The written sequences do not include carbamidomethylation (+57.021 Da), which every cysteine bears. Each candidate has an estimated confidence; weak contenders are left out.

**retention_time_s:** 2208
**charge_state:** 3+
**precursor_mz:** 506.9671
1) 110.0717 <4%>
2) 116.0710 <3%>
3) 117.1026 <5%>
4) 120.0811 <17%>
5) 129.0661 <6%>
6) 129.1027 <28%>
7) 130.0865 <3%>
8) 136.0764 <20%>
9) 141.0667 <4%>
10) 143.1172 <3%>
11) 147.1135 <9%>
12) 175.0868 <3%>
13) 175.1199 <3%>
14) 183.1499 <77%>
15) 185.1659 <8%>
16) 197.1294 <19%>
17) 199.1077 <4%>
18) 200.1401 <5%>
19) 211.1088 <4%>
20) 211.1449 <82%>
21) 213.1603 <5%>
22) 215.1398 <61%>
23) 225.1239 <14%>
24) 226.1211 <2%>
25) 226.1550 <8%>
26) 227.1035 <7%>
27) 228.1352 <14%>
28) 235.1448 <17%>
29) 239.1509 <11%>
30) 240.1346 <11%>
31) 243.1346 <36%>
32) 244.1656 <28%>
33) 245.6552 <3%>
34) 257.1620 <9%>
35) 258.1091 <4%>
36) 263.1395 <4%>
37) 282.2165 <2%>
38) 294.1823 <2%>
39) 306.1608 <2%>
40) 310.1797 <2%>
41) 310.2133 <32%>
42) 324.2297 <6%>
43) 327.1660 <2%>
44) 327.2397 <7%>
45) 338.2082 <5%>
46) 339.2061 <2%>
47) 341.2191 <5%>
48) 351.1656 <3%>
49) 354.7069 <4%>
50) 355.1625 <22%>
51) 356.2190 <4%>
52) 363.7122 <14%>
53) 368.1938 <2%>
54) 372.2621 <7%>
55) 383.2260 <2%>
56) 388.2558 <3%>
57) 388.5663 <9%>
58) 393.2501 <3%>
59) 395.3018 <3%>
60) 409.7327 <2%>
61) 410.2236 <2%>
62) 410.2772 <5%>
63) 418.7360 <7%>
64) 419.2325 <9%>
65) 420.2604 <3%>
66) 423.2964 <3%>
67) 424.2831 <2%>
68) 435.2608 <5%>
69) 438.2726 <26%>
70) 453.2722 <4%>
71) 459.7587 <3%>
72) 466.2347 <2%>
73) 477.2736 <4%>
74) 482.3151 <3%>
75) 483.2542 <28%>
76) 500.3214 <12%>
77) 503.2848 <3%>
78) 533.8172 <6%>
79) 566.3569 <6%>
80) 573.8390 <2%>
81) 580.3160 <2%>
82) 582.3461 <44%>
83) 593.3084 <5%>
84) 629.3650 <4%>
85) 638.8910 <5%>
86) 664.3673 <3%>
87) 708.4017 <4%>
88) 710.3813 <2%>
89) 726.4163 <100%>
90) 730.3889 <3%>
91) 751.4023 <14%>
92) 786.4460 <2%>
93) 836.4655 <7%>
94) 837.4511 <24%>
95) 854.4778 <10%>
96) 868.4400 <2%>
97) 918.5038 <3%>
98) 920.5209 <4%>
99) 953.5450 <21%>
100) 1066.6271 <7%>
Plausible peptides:
1. ELLPLVQPEQKPK | near certain
Elemental formula: C70H119N17O20; Theoretical neutral mass: 1517.8817 Da; Precursor error: -1.5 ppm; Intensity explained: 78%; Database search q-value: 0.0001; Residues the ladder does not order: E1-L2
Annotation: y1-H2O 129.1027 | y1-NH3 130.0865 | y1 147.1135 | internal LP-CO 183.1499 | internal LV-CO 185.1659 | internal PE-CO 199.1077 | internal VQ-CO 200.1401 | internal LP 211.1449 | internal LV 213.1603 | a2 215.1398 | b2-H2O 225.1239 | internal QP 226.1211 | y2-H2O 226.1550 | internal PE 227.1035 | internal VQ 228.1352 | b2 243.1346 | y2 244.1656 | internal QK 257.1620 | internal EQ 258.1091 | internal PLV 310.2133 | internal LLP 324.2297 | b3-H2O 338.2082 | internal LVQ 341.2191 | y6-H2O 2+ 354.7069 | internal QPE 355.1625 | b3 356.2190 | y6 2+ 363.7122 | y3 372.2621 | y10 3+ 388.5663 | y7-H2O 2+ 418.7360 | y7-NH3 2+ 419.2325 | internal LPLV 423.2964 | b4-H2O 435.2608 | internal PLVQ 438.2726 | b4 453.2722 | y8 2+ 477.2736 | internal PEQK 483.2542 | y4 500.3214 | y9 2+ 533.8172 | b5 566.3569 | y10 2+ 582.3461 | y5 629.3650 | y11 2+ 638.8910 | internal PLVQPE 664.3673 | y6-H2O 708.4017 | y6 726.4163 | y7-H2O 836.4655 | y7-NH3 837.4511 | y7 854.4778 | y8 953.5450 | y9 1066.6271

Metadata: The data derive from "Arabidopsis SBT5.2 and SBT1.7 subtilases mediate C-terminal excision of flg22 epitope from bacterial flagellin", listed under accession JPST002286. Experimental condition: organism: Arabidopsis thaliana; strain: Columbia; material: submerged culture medium; genotype: wild type; medium: B5 liquid medium with 1% sucrose; extract: Lys-C/trypsin digest. Peptides were generated by digestion with trypsin. MS/MS on Q Exactive, fragmentation by HCD.